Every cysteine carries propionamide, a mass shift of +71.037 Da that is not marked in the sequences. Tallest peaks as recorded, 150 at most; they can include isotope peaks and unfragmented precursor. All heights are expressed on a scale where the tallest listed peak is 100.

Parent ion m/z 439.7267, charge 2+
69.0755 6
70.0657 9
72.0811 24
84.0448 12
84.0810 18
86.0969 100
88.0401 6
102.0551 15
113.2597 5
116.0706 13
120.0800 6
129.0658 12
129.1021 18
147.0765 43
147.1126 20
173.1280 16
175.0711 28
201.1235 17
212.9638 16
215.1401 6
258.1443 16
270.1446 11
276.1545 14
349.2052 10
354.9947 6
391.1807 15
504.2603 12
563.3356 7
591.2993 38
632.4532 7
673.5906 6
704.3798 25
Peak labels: {"147.11": "y1", "276.15": "y2", "591.30": "y5", "704.38": "y6", "175.07": "b2", "129.10": "y1-H2O", "258.14": "y2-H2O", "270.14": "b3-H2O", "147.08": "a2", "173.13": "int. SL-CO", "201.12": "int. SL", "84.04": "imm E-H2O", "84.08": "imm K-NH3", "86.10": "imm L/I", "88.04": "imm D", "102.06": "imm E"}
Ranking: {"SSLDISEK": "fairly high, 95%"}
PTMs: none
Formula: C36H63N9O16
Calculated monoisotopic mass: 877.4393 Da
Intensity explained: 71%
Bond coverage: 4 of 7
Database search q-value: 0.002
Organism: Bos taurus
Residues the ladder does not order: D4-S6

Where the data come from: Organism(s): Bos taurus. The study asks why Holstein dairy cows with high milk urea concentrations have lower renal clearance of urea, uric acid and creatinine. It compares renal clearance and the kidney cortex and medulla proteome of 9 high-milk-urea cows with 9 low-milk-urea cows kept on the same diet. Sample conditions: strain: German Holstein; material: kidney cortex and medulla; medium: total mixed ration, 15% crude protein. Proteins were digested with trypsin. Spectra from Q Exactive HF.